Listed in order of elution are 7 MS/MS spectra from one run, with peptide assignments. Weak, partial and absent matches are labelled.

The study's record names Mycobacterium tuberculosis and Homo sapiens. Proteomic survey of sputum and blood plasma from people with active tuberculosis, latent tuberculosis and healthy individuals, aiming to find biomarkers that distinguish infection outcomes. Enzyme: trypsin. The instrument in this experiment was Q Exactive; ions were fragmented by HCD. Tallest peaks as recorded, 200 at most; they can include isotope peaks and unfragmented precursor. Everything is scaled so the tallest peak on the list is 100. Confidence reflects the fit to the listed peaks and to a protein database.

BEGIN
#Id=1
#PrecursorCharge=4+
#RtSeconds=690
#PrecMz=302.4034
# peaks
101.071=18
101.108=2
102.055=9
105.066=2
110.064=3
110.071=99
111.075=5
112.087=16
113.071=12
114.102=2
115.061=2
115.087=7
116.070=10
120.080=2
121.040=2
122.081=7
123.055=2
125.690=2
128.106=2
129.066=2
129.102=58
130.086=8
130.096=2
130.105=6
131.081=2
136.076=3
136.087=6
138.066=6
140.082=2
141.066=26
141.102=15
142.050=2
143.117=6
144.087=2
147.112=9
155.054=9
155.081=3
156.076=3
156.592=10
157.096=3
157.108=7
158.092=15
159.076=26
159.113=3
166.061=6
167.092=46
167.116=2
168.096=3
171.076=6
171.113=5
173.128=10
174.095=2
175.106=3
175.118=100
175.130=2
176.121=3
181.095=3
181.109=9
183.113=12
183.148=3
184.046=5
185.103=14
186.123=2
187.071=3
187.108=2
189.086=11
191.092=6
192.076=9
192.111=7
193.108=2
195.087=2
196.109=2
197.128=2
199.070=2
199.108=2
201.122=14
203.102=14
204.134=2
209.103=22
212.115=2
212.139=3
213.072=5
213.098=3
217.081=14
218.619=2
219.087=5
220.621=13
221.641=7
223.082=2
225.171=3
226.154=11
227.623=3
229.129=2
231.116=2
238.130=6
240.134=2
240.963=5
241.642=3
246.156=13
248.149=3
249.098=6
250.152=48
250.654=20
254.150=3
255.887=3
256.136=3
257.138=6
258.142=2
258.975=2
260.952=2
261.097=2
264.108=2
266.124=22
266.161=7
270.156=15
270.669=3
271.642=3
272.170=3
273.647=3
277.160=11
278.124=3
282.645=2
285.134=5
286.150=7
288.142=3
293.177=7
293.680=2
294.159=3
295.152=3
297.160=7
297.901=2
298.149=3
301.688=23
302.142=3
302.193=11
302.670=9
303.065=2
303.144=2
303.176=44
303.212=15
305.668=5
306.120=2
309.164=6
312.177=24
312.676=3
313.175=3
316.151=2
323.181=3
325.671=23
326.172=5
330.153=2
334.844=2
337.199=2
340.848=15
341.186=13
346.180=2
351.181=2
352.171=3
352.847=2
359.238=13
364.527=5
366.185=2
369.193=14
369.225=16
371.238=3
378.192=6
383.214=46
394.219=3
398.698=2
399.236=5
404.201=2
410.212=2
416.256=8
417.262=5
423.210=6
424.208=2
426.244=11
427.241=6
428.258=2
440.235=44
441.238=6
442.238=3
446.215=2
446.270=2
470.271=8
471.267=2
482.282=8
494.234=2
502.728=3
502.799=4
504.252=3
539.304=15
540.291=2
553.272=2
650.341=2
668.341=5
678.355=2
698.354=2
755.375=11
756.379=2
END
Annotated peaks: 175.118 [y1] | 369.193 [y2] | 185.103 [y2(2+)] | 440.235 [y3] | 220.621 [y3(2+)] | 539.304 [y4] | 270.156 [y4(2+)] | 668.341 [y5] | 755.375 [y6] | 378.192 [y6(2+)] | 340.848 [y8(3+)] | 255.887 [y8(4+)] | 364.527 [y9(3+)] | 273.647 [y9(4+)] | 187.071 [b2] | 157.108 [y1-18] | 158.092 [y1-17] | 352.171 [y2-17] | 423.210 [y3-17] | 650.341 [y5-18] | 325.671 [y5-18(2+)] | 306.120 [b3-18] | 159.076 [a2] | 297.901 [parent-18(4+)] | 298.149 [parent-17(4+)] | 316.151 [int SEV] | 337.199 [int AHK] | 494.234 [int EVAH[Carbamidomethyl]] | 101.108 [imm(K)] | 102.055 [imm(E)] | 110.071 [imm(H)] | 112.087 [imm(R-17)] | 111.075 [imm(H) 13C] | 176.121 [y1 13C] | 256.136 [y8(4+) 13C] | 326.172 [y5-18(2+) 13C] | 441.238 [y3 13C] | 442.238 [y3 13C2] | 756.379 [y6 13C]
Possible peptides: {"DAHKSEVAH[Carbamidomethyl]R": "tentative"}

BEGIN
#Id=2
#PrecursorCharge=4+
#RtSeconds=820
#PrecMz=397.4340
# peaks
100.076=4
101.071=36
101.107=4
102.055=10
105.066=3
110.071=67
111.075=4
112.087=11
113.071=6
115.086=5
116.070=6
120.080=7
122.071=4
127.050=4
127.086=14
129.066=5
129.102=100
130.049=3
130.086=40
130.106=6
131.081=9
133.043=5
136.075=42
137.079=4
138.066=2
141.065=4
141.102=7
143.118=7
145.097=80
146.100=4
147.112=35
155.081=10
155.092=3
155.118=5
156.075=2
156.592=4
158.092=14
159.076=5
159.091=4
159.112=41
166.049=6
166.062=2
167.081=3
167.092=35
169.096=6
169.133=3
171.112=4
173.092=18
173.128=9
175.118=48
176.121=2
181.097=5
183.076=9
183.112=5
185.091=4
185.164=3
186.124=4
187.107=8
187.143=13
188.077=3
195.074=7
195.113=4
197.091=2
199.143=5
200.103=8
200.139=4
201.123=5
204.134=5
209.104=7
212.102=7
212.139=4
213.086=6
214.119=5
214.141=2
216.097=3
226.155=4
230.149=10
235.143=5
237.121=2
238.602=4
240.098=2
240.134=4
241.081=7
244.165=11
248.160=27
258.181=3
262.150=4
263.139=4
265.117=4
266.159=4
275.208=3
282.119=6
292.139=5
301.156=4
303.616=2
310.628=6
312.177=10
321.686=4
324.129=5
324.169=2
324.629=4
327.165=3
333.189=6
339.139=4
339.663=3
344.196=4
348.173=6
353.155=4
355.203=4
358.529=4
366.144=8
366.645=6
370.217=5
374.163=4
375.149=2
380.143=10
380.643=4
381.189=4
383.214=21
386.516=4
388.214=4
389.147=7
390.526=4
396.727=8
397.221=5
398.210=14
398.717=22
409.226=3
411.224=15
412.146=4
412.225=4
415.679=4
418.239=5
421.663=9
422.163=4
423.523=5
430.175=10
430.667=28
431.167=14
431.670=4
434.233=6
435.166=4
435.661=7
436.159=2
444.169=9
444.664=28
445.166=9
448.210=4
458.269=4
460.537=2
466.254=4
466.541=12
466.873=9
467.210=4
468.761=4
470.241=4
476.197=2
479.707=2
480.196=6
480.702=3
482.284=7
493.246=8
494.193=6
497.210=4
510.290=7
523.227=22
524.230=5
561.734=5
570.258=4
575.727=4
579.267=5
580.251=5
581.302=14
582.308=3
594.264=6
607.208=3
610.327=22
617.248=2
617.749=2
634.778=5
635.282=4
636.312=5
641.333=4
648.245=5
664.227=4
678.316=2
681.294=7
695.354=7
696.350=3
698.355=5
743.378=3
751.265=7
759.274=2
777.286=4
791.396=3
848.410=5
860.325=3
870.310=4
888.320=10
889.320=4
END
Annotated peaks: 147.112 [y1] | 248.160 [y2] | 411.224 [y3] | 510.290 [y4] | 791.396 [y6] | 493.246 [y8(2+)] | 579.267 [y10(2+)] | 386.516 [y10(3+)] | 173.092 [b2] | 129.102 [y1-18] | 130.086 [y1-17] | 230.149 [y2-18] | 116.070 [y2-17(2+)] | 570.258 [y10-18(2+)] | 634.778 [y11-18(2+)] | 155.081 [b2-18] | 145.097 [a2] | 282.119 [int HGS] | 339.139 [int GSH[Carbamidomethyl]] | 381.189 [int SH[Carbamidomethyl]V] | 476.197 [int HGSH[Carbamidomethyl]] | 101.071 [imm(Q)] | 101.107 [imm(K)] | 102.055 [imm(E)] | 110.071 [imm(H)] | 136.075 [imm(Y)] | 111.075 [imm(H) 13C] | 130.106 [y1-18 13C] | 137.079 [imm(Y) 13C] | 146.100 [a2 13C] | 412.225 [y3 13C] | 635.282 [y11-18(2+) 13C]
Possible peptides: {"TAQEGDHGSH[Carbamidomethyl]VYTK": "tentative", "TAQEGDH[Carbamidomethyl]GSHVYTK": "doubtful"}
The site of the modification is ambiguous.

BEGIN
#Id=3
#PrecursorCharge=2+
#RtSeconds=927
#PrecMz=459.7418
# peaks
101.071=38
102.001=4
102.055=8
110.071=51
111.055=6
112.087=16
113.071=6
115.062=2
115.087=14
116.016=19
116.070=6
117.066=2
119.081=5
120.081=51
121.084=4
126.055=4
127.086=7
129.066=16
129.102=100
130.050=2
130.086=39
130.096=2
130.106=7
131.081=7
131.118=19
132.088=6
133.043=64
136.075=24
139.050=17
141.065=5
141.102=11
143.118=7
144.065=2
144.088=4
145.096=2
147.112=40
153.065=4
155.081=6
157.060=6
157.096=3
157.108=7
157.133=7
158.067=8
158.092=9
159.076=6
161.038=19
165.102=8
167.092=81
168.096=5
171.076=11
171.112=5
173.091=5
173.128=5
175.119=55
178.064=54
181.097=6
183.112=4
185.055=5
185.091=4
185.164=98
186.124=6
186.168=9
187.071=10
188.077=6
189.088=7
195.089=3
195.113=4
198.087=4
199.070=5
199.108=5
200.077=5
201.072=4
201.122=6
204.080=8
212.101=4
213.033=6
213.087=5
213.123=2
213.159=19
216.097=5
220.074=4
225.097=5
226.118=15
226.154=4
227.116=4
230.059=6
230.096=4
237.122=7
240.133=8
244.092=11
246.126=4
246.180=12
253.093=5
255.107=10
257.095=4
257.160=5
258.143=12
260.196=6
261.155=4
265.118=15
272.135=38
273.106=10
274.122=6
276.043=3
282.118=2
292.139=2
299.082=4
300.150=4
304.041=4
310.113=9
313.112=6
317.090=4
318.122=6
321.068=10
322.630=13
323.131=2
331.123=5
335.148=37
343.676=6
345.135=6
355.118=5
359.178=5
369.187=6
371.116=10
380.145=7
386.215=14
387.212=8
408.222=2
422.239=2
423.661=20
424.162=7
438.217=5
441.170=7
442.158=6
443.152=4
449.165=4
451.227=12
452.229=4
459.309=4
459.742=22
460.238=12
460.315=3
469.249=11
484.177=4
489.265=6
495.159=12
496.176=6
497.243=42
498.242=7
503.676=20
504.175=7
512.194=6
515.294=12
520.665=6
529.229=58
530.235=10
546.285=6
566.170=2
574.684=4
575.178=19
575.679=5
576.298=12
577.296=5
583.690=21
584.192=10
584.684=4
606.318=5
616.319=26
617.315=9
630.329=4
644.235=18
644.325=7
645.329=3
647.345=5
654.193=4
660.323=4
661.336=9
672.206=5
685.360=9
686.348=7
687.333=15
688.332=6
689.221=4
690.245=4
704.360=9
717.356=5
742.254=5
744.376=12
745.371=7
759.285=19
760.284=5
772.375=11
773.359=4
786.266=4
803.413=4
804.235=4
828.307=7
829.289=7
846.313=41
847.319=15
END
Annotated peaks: 147.112 [y1] | 422.239 [y3] | 647.345 [y5] | 272.135 [b2] | 369.187 [b3] | 497.243 [b4] | 772.375 [b6] | 129.102 [y1-18] | 130.086 [y1-17] | 257.160 [y2-18] | 258.143 [y2-17] | 630.329 [y5-17] | 744.376 [y6-18] | 255.107 [b2-17] | 469.249 [a4] | 451.227 [parent-17(2+)] | 459.742 [parent(2+)] | 101.071 [imm(Q)] | 112.087 [imm(R-17)] | 120.081 [imm(F)] | 121.084 [imm(F) 13C] | 498.242 [b4 13C]
Possible peptides: {"RDPQFQK": "tentative"}

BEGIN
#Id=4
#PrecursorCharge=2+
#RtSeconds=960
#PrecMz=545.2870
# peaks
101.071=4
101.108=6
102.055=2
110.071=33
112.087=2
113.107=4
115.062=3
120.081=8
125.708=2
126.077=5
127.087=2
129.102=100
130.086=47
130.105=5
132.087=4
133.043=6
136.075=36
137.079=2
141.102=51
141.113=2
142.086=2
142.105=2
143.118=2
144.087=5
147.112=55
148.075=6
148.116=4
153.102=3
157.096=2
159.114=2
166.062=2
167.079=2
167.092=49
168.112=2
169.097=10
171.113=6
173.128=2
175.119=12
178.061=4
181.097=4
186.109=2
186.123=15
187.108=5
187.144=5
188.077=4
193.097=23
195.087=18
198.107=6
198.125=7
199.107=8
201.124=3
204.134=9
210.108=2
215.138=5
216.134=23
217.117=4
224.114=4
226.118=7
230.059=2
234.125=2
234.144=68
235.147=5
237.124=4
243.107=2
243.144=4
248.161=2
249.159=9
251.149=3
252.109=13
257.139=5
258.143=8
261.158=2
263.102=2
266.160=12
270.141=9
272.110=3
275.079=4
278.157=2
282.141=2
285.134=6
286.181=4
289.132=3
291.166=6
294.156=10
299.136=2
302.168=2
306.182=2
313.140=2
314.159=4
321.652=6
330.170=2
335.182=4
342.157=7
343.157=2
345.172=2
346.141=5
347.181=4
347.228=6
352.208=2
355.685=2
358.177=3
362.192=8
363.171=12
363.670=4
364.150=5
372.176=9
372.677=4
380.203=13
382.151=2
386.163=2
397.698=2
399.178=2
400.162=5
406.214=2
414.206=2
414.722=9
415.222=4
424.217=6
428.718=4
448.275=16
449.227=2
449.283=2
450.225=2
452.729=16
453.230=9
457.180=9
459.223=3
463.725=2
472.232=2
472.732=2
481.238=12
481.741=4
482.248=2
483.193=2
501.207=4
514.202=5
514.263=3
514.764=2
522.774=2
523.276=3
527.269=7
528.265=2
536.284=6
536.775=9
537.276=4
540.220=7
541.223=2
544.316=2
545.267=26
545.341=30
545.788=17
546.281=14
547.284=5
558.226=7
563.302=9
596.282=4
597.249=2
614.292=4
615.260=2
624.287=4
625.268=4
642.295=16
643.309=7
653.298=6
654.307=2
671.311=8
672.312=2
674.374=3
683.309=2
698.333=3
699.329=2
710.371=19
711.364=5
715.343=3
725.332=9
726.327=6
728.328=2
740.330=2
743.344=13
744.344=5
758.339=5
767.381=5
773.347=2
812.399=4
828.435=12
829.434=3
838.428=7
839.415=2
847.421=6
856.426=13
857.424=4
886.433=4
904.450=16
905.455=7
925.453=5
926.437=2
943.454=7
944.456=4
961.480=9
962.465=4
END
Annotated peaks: 147.112 [y1] | 234.144 [y2] | 347.228 [y3] | 448.275 [y4] | 563.302 [y5] | 710.371 [y6] | 355.685 [y6(2+)] | 847.421 [y7] | 424.217 [y7(2+)] | 904.450 [y8] | 452.729 [y8(2+)] | 186.123 [b1] | 243.144 [b2] | 380.203 [b3] | 527.269 [b4] | 642.295 [b5] | 321.652 [b5(2+)] | 743.344 [b6] | 372.176 [b6(2+)] | 856.426 [b7] | 428.718 [b7(2+)] | 943.454 [b8] | 472.232 [b8(2+)] | 129.102 [y1-18] | 130.086 [y1-17] | 216.134 [y2-18] | 217.117 [y2-17] | 886.433 [y8-18] | 226.118 [b2-17] | 362.192 [b3-18] | 624.287 [b5-18] | 625.268 [b5-17] | 313.140 [b5-17(2+)] | 725.332 [b6-18] | 925.453 [b8-18] | 926.437 [b8-17] | 463.725 [b8-17(2+)] | 352.208 [a3] | 828.435 [a7] | 536.284 [parent-18(2+)] | 536.775 [parent-17(2+)] | 167.092 [int GH-28] | 173.128 [int LS-28] | 187.144 [int TL-28] | 195.087 [int GH] | 201.124 [int LS] | 215.138 [int TL] | 257.139 [int HF-28] | 263.102 [int FD] | 285.134 [int HF] | 302.168 [int TLS] | 342.157 [int GHF] | 346.141 [int FDT-18] | 364.150 [int FDT] | 400.162 [int HFD] | 457.180 [int GHFD] | 501.207 [int HFDT] | 101.108 [imm(K)] | 110.071 [imm(H)] | 120.081 [imm(F)] | 130.105 [y1-18 13C] | 148.116 [y1 13C] | 235.147 [y2 13C] | 343.157 [int GHF 13C] | 372.677 [b6(2+) 13C] | 453.230 [y8(2+) 13C] | 472.732 [b8(2+) 13C] | 537.276 [parent-17(2+) 13C] | 744.344 [b6 13C] | 829.434 [a7 13C] | 857.424 [b7 13C] | 905.455 [y8 13C] | 944.456 [b8 13C]
Possible peptides: {"[Carbamidomethyl]-KGHFDTLSK": "tentative", "K[Carbamidomethyl]GHFDTLSK": "doubtful"}
The site of the modification is ambiguous.

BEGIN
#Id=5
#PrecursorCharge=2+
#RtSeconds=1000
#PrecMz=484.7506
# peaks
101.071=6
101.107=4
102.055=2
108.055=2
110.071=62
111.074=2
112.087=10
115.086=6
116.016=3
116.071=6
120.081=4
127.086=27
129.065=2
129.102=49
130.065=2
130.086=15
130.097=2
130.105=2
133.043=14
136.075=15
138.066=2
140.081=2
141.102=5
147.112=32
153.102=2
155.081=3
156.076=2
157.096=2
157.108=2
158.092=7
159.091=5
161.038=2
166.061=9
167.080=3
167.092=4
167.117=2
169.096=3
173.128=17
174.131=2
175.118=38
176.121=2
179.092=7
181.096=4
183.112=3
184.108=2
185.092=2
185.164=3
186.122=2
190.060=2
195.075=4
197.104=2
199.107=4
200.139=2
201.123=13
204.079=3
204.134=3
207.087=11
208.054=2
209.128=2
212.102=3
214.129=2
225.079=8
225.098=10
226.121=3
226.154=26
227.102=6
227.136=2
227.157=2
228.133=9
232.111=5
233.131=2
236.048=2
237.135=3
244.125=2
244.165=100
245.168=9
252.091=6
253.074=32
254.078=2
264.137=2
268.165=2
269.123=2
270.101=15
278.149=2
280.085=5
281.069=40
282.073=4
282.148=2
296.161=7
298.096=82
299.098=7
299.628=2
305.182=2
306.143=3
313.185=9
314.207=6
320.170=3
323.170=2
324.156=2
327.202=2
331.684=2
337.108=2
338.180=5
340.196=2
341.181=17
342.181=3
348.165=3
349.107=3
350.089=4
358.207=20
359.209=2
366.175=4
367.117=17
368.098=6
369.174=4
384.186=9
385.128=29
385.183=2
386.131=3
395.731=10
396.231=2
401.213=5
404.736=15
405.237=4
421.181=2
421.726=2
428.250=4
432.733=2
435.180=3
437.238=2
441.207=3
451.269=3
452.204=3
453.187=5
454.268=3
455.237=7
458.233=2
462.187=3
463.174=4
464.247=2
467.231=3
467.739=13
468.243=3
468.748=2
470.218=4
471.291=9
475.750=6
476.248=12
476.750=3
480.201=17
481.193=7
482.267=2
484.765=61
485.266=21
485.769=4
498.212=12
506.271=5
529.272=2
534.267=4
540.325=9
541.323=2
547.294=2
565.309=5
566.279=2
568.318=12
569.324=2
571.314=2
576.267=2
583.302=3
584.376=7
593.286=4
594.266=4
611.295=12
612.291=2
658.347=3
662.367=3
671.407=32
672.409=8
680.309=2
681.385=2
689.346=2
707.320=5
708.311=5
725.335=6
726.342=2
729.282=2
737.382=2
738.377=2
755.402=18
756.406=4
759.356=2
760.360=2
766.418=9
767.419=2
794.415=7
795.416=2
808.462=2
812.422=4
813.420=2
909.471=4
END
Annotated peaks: 147.112 [y1] | 244.165 [y2] | 358.207 [y3] | 471.291 [y4] | 584.376 [y5] | 671.407 [y6] | 808.462 [y7] | 404.736 [y7(2+)] | 298.096 [b2] | 385.128 [b3] | 498.212 [b4] | 611.295 [b5] | 725.335 [b6] | 129.102 [y1-18] | 130.086 [y1-17] | 226.154 [y2-18] | 227.136 [y2-17] | 340.196 [y3-18] | 341.181 [y3-17] | 454.268 [y4-17] | 327.202 [y6-18(2+)] | 395.731 [y7-18(2+)] | 280.085 [b2-18] | 367.117 [b3-18] | 480.201 [b4-18] | 593.286 [b5-18] | 708.311 [b6-17] | 133.043 [a1] | 270.101 [a2] | 470.218 [a4] | 583.302 [a5] | 475.750 [parent-18(2+)] | 173.128 [int SI-28] | 183.112 [int SI-18] | 184.108 [int NP-28] | 197.104 [int HS-28] | 200.139 [int IN-28] | 201.123 [int SI] | 207.087 [int HS-18] | 212.102 [int NP] | 225.098 [int HS] | 228.133 [int IN] | 314.207 [int SII] | 320.170 [int HSI-18] | 338.180 [int HSI] | 428.250 [int SIIN] | 101.107 [imm(K)] | 110.071 [imm(H)] | 111.074 [imm(H) 13C] | 174.131 [int SI-28 13C] | 227.157 [y2-18 13C] | 245.168 [y2 13C] | 299.098 [b2 13C] | 342.181 [y3-17 13C] | 359.209 [y3 13C] | 386.131 [b3 13C] | 396.231 [y7-18(2+) 13C] | 405.237 [y7(2+) 13C] | 672.409 [y6 13C] | 726.342 [b6 13C]
Possible peptides: {"C[Carbamidomethyl]HSIINPK": "confident"}
PTMs: carbamidomethylation on C1 | Protein's organism: Homo sapiens

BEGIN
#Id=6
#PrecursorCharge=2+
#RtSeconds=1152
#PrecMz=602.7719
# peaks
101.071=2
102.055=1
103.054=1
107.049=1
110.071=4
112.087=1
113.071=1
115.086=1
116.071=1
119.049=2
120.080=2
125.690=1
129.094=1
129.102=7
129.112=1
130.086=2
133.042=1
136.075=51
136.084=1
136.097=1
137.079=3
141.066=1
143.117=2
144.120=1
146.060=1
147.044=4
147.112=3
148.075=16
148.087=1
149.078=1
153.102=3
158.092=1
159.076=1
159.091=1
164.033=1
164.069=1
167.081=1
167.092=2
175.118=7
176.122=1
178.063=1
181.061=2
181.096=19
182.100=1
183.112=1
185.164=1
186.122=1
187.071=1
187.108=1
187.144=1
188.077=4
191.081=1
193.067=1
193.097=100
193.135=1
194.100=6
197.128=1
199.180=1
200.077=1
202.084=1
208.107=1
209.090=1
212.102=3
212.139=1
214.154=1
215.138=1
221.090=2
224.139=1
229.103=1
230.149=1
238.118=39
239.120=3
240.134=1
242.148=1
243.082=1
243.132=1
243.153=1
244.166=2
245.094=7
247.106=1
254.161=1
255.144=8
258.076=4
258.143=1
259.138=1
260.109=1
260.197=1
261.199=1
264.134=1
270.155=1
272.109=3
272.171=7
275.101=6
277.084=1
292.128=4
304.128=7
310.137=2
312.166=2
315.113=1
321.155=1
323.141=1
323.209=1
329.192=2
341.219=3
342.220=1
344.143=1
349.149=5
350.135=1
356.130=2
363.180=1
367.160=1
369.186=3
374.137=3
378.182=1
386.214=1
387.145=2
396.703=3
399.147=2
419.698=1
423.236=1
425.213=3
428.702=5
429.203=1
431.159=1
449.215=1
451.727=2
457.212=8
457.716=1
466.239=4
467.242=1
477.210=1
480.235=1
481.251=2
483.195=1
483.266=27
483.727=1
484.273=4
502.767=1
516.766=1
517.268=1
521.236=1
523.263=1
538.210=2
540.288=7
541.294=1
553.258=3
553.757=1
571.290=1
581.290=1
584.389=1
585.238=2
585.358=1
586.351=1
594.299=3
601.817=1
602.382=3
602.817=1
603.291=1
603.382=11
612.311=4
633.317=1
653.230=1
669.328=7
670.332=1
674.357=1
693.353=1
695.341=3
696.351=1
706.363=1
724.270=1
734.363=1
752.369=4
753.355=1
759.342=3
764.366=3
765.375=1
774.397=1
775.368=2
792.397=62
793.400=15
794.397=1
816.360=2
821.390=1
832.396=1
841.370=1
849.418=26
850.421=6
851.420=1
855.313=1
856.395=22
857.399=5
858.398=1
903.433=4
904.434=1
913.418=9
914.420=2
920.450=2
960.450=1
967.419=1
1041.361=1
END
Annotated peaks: 175.118 [y1] | 272.171 [y2] | 386.214 [y3] | 483.266 [y4] | 612.311 [y5] | 759.342 [y6] | 856.395 [y7] | 428.702 [y7(2+)] | 221.090 [b1] | 349.149 [b2] | 158.092 [y1-17] | 254.161 [y2-18] | 255.144 [y2-17] | 369.186 [y3-17] | 466.239 [y4-17] | 594.299 [y5-18] | 695.341 [y6-64] | 792.397 [y7-64] | 396.703 [y7-64(2+)] | 419.698 [y7-18(2+)] | 920.450 [y8-64] | 967.419 [y8-17] | 483.727 [y8-18(2+)] | 193.097 [a1] | 321.155 [a2] | 212.102 [int PN] | 245.094 [int PM[Oxidation]] | 277.084 [int M[Oxidation]E] | 374.137 [int PM[Oxidation]E] | 101.071 [imm(Q)] | 102.055 [imm(E)] | 112.087 [imm(R-17)] | 129.112 [imm(R)] | 136.075 [imm(Y)] | 137.079 [imm(Y) 13C] | 176.122 [y1 13C] | 194.100 [a1 13C] | 429.203 [y7(2+) 13C] | 467.242 [y4-17 13C] | 484.273 [y4 13C] | 793.400 [y7-64 13C] | 794.397 [y7-64 13C2] | 857.399 [y7 13C] | 858.398 [y7 13C2]
Possible peptides: {"[Carbamidomethyl]-YQPM[Oxidation]EPNPR": "leaning"}

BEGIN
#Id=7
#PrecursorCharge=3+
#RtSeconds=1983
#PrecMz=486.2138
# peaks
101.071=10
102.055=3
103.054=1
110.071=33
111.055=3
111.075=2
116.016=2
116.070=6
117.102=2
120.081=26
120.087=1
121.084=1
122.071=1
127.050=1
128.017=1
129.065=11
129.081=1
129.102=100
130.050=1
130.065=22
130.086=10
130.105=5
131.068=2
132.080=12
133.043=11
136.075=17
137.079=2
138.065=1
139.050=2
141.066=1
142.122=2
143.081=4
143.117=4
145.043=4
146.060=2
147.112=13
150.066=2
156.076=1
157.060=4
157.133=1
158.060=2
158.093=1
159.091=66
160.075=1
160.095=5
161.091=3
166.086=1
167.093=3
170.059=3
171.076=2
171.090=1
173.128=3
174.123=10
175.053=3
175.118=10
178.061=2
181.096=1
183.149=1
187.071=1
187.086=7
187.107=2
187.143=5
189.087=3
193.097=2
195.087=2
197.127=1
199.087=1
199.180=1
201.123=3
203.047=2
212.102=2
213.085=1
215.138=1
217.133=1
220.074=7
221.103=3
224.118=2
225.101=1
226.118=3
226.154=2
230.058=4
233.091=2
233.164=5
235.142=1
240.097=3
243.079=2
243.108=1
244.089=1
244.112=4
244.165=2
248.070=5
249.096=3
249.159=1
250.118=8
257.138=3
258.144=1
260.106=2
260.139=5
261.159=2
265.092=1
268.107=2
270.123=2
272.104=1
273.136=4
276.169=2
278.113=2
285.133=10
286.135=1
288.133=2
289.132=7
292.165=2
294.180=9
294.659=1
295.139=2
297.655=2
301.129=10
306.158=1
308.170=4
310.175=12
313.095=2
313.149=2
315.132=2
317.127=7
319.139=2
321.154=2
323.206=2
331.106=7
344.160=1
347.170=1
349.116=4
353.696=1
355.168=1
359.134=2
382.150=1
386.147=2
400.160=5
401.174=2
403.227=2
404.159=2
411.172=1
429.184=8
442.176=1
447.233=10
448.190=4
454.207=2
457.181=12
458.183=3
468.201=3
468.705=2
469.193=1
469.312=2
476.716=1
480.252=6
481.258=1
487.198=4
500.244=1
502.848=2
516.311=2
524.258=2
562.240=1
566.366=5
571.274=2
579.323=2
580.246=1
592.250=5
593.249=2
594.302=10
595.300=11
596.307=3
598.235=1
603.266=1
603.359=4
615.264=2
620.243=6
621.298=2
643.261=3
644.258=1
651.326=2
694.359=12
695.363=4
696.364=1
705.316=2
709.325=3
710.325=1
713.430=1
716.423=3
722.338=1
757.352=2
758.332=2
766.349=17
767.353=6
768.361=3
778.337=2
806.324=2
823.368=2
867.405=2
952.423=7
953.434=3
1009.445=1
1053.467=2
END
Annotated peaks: none
Possible peptides: no reliable match